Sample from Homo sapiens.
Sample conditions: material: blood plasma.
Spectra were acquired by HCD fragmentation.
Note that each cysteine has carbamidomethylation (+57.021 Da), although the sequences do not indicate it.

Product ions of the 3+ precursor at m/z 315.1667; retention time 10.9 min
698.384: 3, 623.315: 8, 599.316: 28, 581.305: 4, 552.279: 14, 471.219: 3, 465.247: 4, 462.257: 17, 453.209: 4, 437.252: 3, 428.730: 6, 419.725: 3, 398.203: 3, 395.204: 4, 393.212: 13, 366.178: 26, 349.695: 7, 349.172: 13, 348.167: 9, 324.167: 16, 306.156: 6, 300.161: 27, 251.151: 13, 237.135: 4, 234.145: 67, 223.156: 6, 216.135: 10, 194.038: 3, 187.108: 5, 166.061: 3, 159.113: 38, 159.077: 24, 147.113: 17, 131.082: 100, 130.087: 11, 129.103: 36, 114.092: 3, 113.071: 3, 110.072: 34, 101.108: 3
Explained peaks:
- 101.108: K immonium
- 110.072: H immonium
- 129.103: y1-H2O
- 130.087: y1-NH3
- 131.082: a2
- 147.113: y1
- 159.077: b2
- 159.113: internal SV-CO
- 187.108: internal SV
- 216.135: y2-H2O
- 223.156: internal HL-CO
- 234.145: y2
- 237.135: internal VH
- 251.151: internal HL
- 300.161: y5++
- 306.156: internal SVH-H2O
- 324.167: internal SVH
- 349.172: y3
- 349.695: y6++
- 366.178: internal HLD
- 393.212: y7++
- 395.204: internal ASVH
- 419.725: y8-H2O++
- 428.730: y8++
- 437.252: internal SVHL
- 453.209: internal HLDS
- 462.257: y4
- 465.247: internal VHLD
- 581.305: y5-H2O
- 599.316: y5
- 698.384: y6
Assignment: SASVHLDSK (prob. 99%)
PTMs: none; Mass error: +1.3 ppm; Intensity explained: 92%; Cleavages seen: 8 of 8; Taxon: Homo sapiens; Measured neutral mass: 942.478 Da